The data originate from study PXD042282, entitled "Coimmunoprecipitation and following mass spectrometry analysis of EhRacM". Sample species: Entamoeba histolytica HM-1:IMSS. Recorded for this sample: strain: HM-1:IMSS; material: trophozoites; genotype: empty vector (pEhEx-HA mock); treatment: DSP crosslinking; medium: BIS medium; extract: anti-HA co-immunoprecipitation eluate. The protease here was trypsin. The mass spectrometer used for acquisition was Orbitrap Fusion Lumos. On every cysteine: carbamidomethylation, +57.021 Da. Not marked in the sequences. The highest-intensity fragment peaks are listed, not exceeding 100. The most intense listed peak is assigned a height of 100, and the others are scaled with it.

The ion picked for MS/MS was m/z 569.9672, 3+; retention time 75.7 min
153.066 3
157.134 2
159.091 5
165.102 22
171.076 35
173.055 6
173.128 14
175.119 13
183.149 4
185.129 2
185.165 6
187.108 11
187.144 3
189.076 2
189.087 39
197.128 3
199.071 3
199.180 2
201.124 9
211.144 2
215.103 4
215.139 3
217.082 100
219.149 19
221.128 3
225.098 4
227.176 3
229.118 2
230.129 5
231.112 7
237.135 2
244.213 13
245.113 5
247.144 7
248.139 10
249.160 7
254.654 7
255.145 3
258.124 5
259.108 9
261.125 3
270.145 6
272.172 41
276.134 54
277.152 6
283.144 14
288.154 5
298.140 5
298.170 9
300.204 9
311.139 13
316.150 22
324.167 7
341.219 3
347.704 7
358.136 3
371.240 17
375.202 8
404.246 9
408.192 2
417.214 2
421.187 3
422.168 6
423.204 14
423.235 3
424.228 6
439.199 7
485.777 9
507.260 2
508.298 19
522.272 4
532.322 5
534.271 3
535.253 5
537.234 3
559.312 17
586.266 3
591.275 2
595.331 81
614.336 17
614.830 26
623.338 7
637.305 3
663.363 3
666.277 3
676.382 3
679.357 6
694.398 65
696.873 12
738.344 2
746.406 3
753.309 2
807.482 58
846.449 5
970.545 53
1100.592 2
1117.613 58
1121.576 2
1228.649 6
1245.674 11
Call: TDVFQFYLVSHVPR, confident
Mass error: +1.0 ppm
Bond coverage: 12 of 13
Protein match: PIWI, putative (EHI_125650, C4LVV2)
Residues: 682-695
Species: Entamoeba histolytica
Labelled peaks: 175.12 y1+ +R, 272.17 y2+ +P, 371.24 y3+ +V, 508.30 y4+ +H, 254.65 y4++, 595.33 y5+ +S, 298.17 y5++, 694.40 y6+ +V, 347.70 y6++, 807.48 y7+ +L, 404.25 y7++, 970.55 y8+ +Y, 485.78 y8++, 1117.61 y9+ +F, 559.31 y9++, 1245.67 y10+ +Q, 623.34 y10++, 696.87 y11++ +F, 746.41 y12++ +V, 217.08 b2+ +TD, 316.15 b3+ +V, 591.28 b5+ +FQ, 738.34 b6+ +F, 255.15 y2-NH3+, 676.38 y6-H2O+, 1100.59 y9-NH3+, 1228.65 y10-NH3+, 614.34 y10-H2O++, 614.83 y10-NH3++, 199.07 b2-H2O+, 298.14 b3-H2O+, 189.09 a2+, 288.15 a3+, 187.11 int(VS), 197.13 int(VP), 215.10 int(DV), 219.15 int(VF-CO), 225.10 int(SH), 237.14 int(HV), 247.14 int(VF), 248.14 int(FQ-CO), 249.16 int(YL-CO), 276.13 int(FQ), 277.15 int(YL), 283.14 int(FY-CO), 311.14 int(FY), 324.17 int(VSH), 375.20 int(VFQ), 423.20 int(FQF), 423.24 int(VSHV), 439.20 int(QFY), 522.27 int(VFQF), 586.27 int(FQFY)